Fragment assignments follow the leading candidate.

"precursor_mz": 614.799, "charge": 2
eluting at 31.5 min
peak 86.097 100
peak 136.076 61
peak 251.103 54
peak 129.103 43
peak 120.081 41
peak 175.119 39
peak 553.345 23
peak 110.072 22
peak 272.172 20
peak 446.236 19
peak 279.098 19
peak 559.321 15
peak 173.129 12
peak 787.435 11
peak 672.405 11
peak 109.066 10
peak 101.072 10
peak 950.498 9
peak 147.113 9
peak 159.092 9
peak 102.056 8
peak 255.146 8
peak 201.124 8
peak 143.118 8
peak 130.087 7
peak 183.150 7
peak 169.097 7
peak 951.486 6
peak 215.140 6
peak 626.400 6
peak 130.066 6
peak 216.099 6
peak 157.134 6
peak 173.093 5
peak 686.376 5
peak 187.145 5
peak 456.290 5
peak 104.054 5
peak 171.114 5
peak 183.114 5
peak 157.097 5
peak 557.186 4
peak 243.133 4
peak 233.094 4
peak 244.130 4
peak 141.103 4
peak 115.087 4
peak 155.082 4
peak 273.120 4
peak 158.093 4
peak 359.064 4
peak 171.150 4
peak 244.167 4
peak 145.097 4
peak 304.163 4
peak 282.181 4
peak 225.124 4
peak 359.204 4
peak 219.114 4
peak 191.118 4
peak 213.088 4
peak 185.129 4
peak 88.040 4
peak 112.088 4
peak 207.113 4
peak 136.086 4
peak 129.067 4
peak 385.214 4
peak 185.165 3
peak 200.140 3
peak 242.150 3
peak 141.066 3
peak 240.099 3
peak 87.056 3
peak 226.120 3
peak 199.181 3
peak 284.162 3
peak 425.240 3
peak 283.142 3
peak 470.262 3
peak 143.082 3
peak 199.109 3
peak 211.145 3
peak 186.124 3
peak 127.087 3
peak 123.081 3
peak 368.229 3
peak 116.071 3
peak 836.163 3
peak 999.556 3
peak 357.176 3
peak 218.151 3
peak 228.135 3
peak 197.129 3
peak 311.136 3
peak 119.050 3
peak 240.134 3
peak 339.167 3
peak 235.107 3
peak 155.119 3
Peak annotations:
y1 +R	175.119
y4 +GVD	446.236
y5 +L	559.321
y6 +I	672.405
y7 +D	787.435
y8 +Y	950.498
b2 +DY	279.098
b4 +YD	557.186
y1-NH3	158.093
y2-NH3	273.120
y7-H2O 2+	385.214
a1	88.040
a2	251.103
internal GV-CO	129.103
internal LG-CO	143.118
internal GV	157.097
internal LG	171.114
imm L/I	86.097
imm R-NH3	112.088
imm Y	136.076
Proposed peptide: DYYDILGVDR, firm
Molecular formula: C55H81N13O19 | Calculated monoisotopic mass: 1227.5772 Da | Bonds covered: 6 of 9 | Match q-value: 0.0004 | Protein's organism: Nitrospira moscoviensis | Precursor neutral mass: 1227.583 Da | Stretches of unproven order: D1-Y2, G7-D9

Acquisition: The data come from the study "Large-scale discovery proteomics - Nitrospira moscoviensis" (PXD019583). Material from Nitrospira moscoviensis was analysed. Sample details: strain: M-1; genome: NZ_CP011801.1; material: cells; medium: NOB mineral salts medium with nitrite; setting: membrane bioreactor, steady state; extract: membrane protein fraction (DDM solubilised). Protein cleavage by trypsin. The experiment used Q Exactive as its mass spectrometer.